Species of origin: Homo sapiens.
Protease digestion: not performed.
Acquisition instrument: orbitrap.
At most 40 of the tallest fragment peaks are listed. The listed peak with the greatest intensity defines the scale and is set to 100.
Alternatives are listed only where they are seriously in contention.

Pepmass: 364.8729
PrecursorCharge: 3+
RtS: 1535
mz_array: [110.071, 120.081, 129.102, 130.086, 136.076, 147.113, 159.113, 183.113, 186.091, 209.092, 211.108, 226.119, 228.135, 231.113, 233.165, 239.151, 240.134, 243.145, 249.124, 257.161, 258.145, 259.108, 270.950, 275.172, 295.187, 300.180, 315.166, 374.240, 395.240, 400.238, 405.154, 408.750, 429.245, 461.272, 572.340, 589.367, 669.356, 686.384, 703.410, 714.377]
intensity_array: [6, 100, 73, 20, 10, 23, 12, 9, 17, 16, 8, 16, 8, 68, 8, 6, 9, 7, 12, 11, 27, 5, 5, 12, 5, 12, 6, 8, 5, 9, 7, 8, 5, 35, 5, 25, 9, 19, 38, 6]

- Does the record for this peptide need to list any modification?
  No, there is none to report.

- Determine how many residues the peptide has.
  9 residues in total.

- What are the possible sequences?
  1. EFLNKSVQK | 0.99

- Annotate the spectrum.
  147.113 y1, 275.172 y2, 374.240 y3, 461.272 y4, 589.367 y5, 295.187 y5++, 703.410 y6, 408.750 y7++, 129.102 y1-H2O, 130.086 y1-NH3, 257.161 y2-H2O, 258.145 y2-NH3, 572.340 y5-NH3, 686.384 y6-NH3, 400.238 y7-NH3++, 259.108 b2-H2O, 249.124 a2, 228.135 internal LN, 243.145 internal NK, 315.166 internal SVQ, 429.245 internal NKSV, 120.081 immonium F